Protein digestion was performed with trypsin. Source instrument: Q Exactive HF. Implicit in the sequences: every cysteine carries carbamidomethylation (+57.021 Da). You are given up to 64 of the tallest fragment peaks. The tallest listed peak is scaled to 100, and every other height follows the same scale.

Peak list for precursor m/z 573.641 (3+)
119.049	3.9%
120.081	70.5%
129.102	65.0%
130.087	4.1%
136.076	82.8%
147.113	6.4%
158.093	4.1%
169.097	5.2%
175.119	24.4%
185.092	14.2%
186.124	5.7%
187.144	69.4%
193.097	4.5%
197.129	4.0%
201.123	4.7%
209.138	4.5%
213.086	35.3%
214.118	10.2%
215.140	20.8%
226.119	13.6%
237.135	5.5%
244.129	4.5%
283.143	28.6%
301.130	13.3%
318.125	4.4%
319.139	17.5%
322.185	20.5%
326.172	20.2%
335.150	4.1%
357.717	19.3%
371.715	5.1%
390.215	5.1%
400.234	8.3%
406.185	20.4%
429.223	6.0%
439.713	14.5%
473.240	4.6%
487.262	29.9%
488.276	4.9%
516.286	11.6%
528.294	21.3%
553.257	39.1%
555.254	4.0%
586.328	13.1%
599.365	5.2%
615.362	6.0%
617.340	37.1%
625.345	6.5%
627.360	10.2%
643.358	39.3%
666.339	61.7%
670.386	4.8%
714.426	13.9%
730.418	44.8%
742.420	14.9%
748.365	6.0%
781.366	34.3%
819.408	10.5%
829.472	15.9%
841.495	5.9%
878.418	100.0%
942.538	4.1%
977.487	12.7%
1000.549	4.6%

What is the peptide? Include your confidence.
TLKYHVVPDLFACR
Confidence: very high

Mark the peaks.
imm F = 120.08; imm Y = 136.08; y1-NH3 = 158.09; y1 = 175.12; int PD-CO = 185.09; a2 = 187.14; b2-H2O = 197.13; int HV-CO = 209.14; int PD = 213.09; b2 = 215.14; int HV = 237.14; int YH = 301.13; y2-NH3 = 318.13; b5^2+ = 322.19; int PDL = 326.17; y2 = 335.15; b6^2+ = 371.72; y3 = 406.19; int KYH = 429.22; y7^2+ = 439.71; int PDLF = 473.24; int KYHV = 528.29; y4 = 553.26; a5 = 615.36; b5-H2O = 625.35; b5 = 643.36; y5 = 666.34; a6 = 714.43; b6 = 742.42; y6 = 781.37; b7 = 841.50; y7 = 878.42; y8 = 977.49

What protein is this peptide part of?
FAS1 domain-containing protein (DPMN_084567, A0A9D3YET0), residues 561 to 574 (other genes whose proteins hold it: 1).

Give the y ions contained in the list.
y1, y2, y3, y4, y5, y6, y7 and y8.